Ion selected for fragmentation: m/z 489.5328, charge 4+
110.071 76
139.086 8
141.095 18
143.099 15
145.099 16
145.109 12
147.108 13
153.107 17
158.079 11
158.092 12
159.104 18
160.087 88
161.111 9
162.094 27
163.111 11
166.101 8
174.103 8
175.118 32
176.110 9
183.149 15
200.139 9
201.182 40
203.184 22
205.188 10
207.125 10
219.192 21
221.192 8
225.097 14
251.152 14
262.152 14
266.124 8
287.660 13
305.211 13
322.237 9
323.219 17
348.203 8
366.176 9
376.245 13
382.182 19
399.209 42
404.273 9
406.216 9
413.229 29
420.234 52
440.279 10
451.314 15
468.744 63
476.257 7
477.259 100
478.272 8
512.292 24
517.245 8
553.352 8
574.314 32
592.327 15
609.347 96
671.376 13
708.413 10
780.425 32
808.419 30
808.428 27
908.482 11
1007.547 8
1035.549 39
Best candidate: (+304.21)-DGPPHQVLVVPLHSR
Probability correct: 0.99
Elemental formula: C81[13C]7H143N26[15N]O23
Precursor error: -1.8 ppm
Cleavages seen: 12 of 14
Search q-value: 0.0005
Source protein: Pre-rRNA-processing protein TSR1 homolog (Tsr1, Q5SWD9)
Precursor neutral mass: 1954.102 Da
Stretches of unproven order: P4-H5, L8-V9
Fragment matches:
477.259: b2
609.347: y5
110.071: Imm-H
468.744: b6++
420.234: b1
399.209: y3
1035.549: b7
175.118: y1
574.314: b3
780.425: a5
808.428: b5
512.292: y4
382.182: y3-NH3
251.152: LH internal
225.097: HS internal
262.152: y2
305.211: cleaved tag
158.092: y1-NH3
708.413: y6
348.203: PLH internal
478.272: HQVL internal
266.124: HQ internal

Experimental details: The analysed material came from Mus musculus. Recorded for this sample: material: cultured fibroblast cells; time: 24 h treatment; medium: DMEM with 10% fetal bovine serum; mixed in run: normal NIH-3T3 and Ras-transformed NIH-3T3 cells treated with vehicle (DMSO), geldanamycin, PU-H71 or pochoxime A. The proteins underwent trypsin digestion. The peptides were measured on TripleTOF 5600.